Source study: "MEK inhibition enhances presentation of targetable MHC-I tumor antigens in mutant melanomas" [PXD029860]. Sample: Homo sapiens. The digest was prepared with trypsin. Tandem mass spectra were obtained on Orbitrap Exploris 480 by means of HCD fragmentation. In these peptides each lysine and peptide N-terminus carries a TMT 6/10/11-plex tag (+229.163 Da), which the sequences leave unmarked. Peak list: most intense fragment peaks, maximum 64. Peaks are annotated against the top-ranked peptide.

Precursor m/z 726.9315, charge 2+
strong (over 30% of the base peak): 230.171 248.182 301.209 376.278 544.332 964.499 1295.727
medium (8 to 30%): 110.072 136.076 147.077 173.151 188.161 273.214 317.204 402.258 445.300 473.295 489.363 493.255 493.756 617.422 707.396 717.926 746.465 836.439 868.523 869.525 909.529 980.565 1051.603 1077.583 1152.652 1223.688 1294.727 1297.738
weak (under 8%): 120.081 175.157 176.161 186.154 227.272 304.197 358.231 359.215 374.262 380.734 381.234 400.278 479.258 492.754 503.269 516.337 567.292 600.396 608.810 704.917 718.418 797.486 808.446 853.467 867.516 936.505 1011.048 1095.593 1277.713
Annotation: Imm-Y (136.076), cleaved tag (230.171), a1 (273.214), b1 (301.209), a2 (374.262), y1 (376.278), b2 (402.258), a3 (445.300), b3 (473.295), y2 (489.363), a4 (516.337), b4 (544.332), y3-NH3 (600.396), y3 (617.422), b5 (707.396), parent-H2O 2+ (717.926), parent-NH3 2+ (718.418), y4 (746.465), a6 (808.446), b6 (836.439), y5 (909.529), a7 (936.505), b7 (964.499), y6 (980.565), y7 (1051.603), b8 (1077.583), y8 (1152.652)
Ranking:
1. ATAAYEQLK (prob. 99%)
Modified residues: only the fixed ones
Molecular formula: C60[13C]8H111N13[15N]2O19
Matched intensity: 59%
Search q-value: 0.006
From protein: Phosphatidylinositol-3-phosphatase SAC1 (SACM1L, Q9NTJ5)
Organism: Homo sapiens
Neutral mass: 1451.848 Da
Order not fixed by the main ion series: none